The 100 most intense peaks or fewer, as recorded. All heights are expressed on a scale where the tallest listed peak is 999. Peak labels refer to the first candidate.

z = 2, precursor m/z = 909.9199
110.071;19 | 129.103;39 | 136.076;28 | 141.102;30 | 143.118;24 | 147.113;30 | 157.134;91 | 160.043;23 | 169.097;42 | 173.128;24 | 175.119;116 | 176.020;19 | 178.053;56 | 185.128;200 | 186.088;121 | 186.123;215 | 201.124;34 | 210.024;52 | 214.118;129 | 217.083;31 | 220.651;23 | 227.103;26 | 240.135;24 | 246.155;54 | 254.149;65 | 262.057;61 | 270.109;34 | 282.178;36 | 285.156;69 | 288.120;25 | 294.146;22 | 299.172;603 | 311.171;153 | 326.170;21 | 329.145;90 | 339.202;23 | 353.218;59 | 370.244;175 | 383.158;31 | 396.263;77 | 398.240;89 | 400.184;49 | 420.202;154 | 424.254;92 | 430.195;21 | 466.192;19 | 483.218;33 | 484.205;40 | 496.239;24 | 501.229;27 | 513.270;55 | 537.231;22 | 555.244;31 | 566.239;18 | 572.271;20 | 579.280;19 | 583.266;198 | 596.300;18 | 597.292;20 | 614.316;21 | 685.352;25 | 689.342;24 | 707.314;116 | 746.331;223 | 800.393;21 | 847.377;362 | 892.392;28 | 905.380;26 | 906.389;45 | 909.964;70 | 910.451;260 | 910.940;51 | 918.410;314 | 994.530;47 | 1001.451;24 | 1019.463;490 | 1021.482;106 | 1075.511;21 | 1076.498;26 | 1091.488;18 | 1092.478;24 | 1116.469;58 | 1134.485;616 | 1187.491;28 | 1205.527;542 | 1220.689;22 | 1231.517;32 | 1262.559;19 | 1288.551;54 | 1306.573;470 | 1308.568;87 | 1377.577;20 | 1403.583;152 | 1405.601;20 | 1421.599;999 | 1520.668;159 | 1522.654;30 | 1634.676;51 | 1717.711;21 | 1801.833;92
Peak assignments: y1 +R (175.119), y2 +A (246.155), y3 +C[Propionamide] (420.202), y4 +Y (583.266), y5 +Y (746.331), y6 +T (847.377), y7 +A (918.410), y8 +T (1019.463), y9 +D (1134.485), y10 +A (1205.527), y11 +T (1306.573), y12 +D (1421.599), y13 +V (1520.668), b2 +IA (185.128), b3 +N (299.172), b4 +V (398.240), b5 +D (513.270), b6 +T (614.316), b7 +A (685.352), y4-NH3 (566.239), y8-H2O (1001.451), y8-H2O 2+ (501.229), y9-H2O (1116.469), y12-H2O (1403.583), b5-NH3 (496.239), b6-H2O (596.300), b6-NH3 (597.292), a2 (157.134), a4 (370.244), int(AN) (186.088), int(NV-CO) (186.123), int(NV) (214.118), int(DT) (217.083), int(DTA-H2O) (270.109), int(ANV) (285.156), int(DTA) (288.120), int(NVD) (329.145), int(ANVD) (400.184), int(NVDT) (430.195), imm. Y (136.076)
Match: IANVDTADTATYYC[Propionamide]AR
ID confidence: 90%
Mods: propionamide on C14; Chemical formula: C77H119N21O28S; Theoretical neutral mass: 1817.8254 Da; Bond coverage: 14 of 15; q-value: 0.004; From protein: Immunoglobulin heavy variable 8-8 (Ighv8-8, A0A0A6YXQ0); Location: 103-118; Order not fixed by the main ion series: I1-A2

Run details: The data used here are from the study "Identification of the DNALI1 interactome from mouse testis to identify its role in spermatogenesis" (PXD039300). Sample organism: Mus musculus. Recorded for this sample: material: testis; genotype: wild type; treatment: anti-DNALI1 immunoprecipitation; extract: anti-DNALI1 immunoprecipitate; method: Orbitrap Fusion HCD DDA. Protease: trypsin. Note that fragments of known charge are reported as if singly charged.